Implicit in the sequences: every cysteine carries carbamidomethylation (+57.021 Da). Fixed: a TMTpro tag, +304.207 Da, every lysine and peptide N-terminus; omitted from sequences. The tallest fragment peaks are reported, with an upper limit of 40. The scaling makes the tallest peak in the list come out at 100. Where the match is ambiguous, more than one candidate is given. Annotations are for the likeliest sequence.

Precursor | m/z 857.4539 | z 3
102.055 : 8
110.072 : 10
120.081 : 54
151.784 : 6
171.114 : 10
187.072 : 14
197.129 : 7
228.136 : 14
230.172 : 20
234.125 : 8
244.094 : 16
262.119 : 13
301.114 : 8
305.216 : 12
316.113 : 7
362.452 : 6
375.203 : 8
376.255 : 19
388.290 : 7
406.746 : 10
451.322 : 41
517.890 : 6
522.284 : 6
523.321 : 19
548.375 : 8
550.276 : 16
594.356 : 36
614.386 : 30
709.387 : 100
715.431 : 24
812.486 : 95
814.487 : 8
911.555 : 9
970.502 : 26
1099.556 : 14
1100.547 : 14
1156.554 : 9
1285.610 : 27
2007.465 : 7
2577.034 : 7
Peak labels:
451.32,y(1)+ +K
614.39,y(2)+ +Y
715.43,y(3)+ +T
812.49,y(4)+ +P
406.75,y(4)++
911.56,y(5)+ +V
376.26,b(1)+ +A
523.32,b(2)+ +F
594.36,b(3)+ +A
709.39,b(4)+ +D
970.50,b(6)+ +FN
1099.56,b(7)+ +E
1156.55,b(8)+ +G
1285.61,b(9)+ +E
187.07,internal AD
197.13,internal VP
228.14,internal IN
234.13,internal FN-CO
244.09,internal NE
262.12,internal FN
301.11,internal NEG
316.11,internal EGE
375.20,internal INF
102.06,immonium E
120.08,immonium F
305.22,cleaved tag
Proposed peptides:
1. AFADFNEGEINFVPTYK, probability 99%
Modified residues: only the fixed ones; Error: +1.9 ppm; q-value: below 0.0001; Taxon: Mus musculus; Measured neutral mass: 2569.340 Da

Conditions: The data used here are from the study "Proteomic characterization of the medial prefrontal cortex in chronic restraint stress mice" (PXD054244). Sample origin: Mus musculus. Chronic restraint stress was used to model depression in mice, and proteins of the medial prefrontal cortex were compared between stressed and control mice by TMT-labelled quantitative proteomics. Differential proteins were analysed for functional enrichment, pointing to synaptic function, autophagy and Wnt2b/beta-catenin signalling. Sample details: material: medial prefrontal cortex. Proteolysis: trypsin. Analysis was carried out on Orbitrap Fusion Lumos.